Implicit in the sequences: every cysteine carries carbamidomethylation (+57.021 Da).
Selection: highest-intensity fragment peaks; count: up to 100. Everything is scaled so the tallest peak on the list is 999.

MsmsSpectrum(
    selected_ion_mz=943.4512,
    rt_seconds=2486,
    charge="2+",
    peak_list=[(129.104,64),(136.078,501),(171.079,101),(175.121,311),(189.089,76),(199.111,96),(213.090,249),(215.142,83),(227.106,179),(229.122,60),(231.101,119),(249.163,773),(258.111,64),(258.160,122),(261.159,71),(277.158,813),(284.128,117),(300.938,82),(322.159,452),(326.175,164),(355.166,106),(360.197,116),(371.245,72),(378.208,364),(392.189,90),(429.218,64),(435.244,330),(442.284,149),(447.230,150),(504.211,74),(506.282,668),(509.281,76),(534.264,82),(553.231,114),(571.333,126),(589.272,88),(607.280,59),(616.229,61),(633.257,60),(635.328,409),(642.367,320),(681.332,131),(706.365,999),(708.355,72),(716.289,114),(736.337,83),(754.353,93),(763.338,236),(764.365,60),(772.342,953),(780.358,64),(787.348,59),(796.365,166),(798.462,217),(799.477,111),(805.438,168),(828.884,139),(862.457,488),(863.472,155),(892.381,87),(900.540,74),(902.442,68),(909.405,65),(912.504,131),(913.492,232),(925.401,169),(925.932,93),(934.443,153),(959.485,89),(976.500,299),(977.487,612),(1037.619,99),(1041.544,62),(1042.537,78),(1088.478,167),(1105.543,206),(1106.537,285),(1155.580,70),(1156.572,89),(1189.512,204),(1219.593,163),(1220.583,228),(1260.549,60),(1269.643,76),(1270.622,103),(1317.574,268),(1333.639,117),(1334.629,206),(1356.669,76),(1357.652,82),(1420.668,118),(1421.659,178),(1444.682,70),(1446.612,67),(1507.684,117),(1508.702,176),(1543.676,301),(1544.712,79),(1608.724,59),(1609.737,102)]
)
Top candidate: YLTSSNNENGVAEAIM[Oxidation]R picked at isotope +1 (confidence 0.90)
Formula: C77H125N23O30S | Bond coverage: 15 of 16 | Stretches of unproven order: Y1-L2
Fragment annotation:
136.078,immonium Y
171.079,TS-H2O internal
175.121,y1
189.089,TS internal
215.142,LT internal
249.163,a2
258.160,y2-CH4SO
277.158,b2
322.159,y2
360.197,b3-H2O
371.245,y3-CH4SO
378.208,b3
435.244,y3
442.284,y4-CH4SO
447.230,b4-H2O
506.282,y4
534.264,b5-H2O
635.328,y5
642.367,y6-CH4SO
706.365,y6
754.353,y14^2
763.338,b7-NH3
780.358,b7
796.365,y15-NH3^2
798.462,y8-CH4SO
805.438,y7
862.457,y8
892.381,b8-NH3
909.405,b8
912.504,y9-CH4SO
934.443,prec-NH3^2
976.500,y9
1041.544,y10-CH4SO
1105.543,y10
1106.537,y10 13C
1219.593,y11
1269.643,y12-CH4SO
1333.639,y12
1356.669,y13-CH4SO
1420.668,y13
1421.659,y13 13C
Probable co-eluting peptide: ETLPEGATYEDGDTFNK, charge 2, m/z 943.93; its peaks: b2 231.101, y2 261.159, y4 509.281, y6 681.332, y8 925.401, y10 1189.512, y11 1260.549, y12 1317.574, y13 1446.612, y14 1543.676

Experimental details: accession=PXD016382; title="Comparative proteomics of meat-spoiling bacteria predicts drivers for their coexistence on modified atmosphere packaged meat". Experimental condition: material: bacterial cells; medium: meat simulation medium; time: exponential growth phase. Proteolytic enzyme: trypsin. Spectra from Q Exactive HF-X, fragmentation method HCD.